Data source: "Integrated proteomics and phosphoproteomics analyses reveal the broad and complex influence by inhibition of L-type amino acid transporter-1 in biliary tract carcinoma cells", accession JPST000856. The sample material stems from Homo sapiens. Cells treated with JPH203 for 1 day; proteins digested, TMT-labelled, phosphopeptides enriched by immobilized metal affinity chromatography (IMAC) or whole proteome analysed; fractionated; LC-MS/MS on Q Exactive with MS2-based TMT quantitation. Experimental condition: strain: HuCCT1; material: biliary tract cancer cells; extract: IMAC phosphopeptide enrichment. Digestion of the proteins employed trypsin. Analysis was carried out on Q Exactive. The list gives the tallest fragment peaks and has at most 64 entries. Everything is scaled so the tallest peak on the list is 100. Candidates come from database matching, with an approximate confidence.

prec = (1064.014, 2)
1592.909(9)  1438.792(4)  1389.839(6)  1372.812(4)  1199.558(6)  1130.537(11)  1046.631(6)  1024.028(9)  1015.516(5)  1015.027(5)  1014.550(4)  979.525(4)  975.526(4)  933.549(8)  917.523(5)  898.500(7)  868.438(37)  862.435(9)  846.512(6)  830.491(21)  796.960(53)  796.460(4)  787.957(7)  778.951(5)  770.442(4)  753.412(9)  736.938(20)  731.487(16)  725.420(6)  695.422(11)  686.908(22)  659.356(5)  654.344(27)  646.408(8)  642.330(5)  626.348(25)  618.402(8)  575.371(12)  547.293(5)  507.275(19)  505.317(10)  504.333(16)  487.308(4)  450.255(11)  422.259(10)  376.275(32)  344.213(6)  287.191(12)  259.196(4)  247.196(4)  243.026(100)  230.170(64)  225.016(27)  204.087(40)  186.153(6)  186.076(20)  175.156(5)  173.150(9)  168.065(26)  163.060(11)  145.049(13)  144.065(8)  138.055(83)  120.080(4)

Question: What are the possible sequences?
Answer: [TMT6plex]-GYGFVDFDS[Phospho]PSAAQK[TMT6plex] (almost certain)

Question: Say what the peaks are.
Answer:
ion	m/z
y1	376.275
y2	504.333
y3	575.371
y4	646.408
y6	830.491
b1	287.191
b2	450.255
b3	507.275
b4	654.344
b5	753.412
b6	868.438
b7	1015.516
b8	1130.537
y2-NH3	487.308
y8-H3PO4	1014.550
b9-H3PO4	1199.558
a1	259.196
a2	422.259
a4	626.348
a5	725.420
prec-H3PO4++	1015.027
immonium F	120.080
whole tag	230.170

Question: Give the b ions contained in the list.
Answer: b1, b2, b3, b4, b5, b6, b7 and b8.